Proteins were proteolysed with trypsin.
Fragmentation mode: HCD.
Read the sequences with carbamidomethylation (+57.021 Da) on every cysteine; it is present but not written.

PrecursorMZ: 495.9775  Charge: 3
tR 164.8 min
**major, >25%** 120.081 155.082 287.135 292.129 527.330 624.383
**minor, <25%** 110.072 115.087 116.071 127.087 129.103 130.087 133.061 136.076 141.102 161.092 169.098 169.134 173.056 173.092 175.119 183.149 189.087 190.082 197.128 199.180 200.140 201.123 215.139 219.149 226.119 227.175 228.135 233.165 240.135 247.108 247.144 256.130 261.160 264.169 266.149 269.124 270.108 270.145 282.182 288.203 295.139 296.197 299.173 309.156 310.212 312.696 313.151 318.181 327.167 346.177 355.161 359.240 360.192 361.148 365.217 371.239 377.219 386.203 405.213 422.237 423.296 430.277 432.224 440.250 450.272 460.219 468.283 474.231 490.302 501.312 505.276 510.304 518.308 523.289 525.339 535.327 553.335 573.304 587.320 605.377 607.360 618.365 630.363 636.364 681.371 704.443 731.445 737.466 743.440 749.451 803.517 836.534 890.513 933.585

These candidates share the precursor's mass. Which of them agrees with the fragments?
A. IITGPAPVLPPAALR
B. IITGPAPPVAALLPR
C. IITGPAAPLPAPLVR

Best fit: A

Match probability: 0.99
Annotation:
m/z 624.383: y6
m/z 527.330: y5
m/z 199.180: a2
m/z 175.119: y1
m/z 553.335: b6
m/z 933.585: y9
m/z 227.175: b2
m/z 327.167: int(TGPA)
m/z 310.212: b3-H2O
m/z 737.466: y7
m/z 256.130: int(TGP)
m/z 749.451: b8
m/z 312.696: y6(2+)
m/z 430.277: y4
m/z 535.327: b6-H2O
m/z 607.360: y6-NH3
m/z 240.135: int(PAA)
m/z 731.445: b8-H2O
m/z 226.119: int(GPA)
m/z 365.217: int(PAPV)
m/z 264.169: y5(2+)
m/z 836.534: y8
m/z 490.302: precursor-NH3(3+)
m/z 525.339: a6
m/z 288.203: y2
m/z 266.149: int(PAP)
m/z 450.272: int(PPAAL)
m/z 510.304: y5-NH3
m/z 359.240: y3